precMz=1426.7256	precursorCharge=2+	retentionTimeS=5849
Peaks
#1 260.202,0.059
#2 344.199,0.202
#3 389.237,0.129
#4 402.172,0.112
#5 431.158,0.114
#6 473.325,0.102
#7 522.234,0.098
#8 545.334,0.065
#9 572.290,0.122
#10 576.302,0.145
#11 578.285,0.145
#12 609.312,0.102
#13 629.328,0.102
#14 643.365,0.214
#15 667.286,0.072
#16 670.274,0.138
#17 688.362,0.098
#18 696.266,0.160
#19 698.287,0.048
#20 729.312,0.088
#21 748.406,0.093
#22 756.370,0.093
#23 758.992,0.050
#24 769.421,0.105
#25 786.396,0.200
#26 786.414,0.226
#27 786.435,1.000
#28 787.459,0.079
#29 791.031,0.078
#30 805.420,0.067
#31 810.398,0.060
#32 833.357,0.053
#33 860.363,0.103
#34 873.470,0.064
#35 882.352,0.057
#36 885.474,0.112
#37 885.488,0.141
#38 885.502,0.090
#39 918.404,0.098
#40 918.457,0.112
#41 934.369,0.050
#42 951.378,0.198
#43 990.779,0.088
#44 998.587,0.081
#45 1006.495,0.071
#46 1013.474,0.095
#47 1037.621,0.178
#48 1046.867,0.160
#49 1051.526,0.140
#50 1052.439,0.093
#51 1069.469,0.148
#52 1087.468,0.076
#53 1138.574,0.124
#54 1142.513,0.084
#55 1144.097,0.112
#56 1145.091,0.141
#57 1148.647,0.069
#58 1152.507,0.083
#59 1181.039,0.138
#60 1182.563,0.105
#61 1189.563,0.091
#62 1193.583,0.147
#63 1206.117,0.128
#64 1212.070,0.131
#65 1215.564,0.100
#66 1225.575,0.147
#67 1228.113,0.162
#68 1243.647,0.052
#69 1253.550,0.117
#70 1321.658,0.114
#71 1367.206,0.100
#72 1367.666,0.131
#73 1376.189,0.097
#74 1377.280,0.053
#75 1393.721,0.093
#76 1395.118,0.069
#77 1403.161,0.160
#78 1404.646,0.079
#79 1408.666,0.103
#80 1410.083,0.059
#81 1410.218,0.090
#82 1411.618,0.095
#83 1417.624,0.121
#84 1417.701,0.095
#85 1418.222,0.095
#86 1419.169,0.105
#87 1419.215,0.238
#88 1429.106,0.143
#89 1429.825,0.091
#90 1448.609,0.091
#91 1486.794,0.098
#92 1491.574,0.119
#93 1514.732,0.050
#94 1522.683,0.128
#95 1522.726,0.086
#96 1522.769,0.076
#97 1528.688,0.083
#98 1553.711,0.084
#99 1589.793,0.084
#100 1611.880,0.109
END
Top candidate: YNTDAMTTAVALNNVQFLVPIDGGVTK (0.60); alternatively other (0.40)
Observed mass: 2851.437 Da
Peak identities:
y6 576.302
y8 786.435
y9 885.502
y10 998.587
b6 696.266
b9-H2O 951.378
p-NH3++ 1418.222

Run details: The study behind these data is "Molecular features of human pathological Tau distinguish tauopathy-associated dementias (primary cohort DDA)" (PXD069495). The sample was prepared from Homo sapiens. Experimental condition: material: cerebral cortex; clinical group: Alzheimer disease; extract: sarkosyl-insoluble fraction. The peptides result from digestion with trypsin. Instrument of acquisition: timsTOF Pro.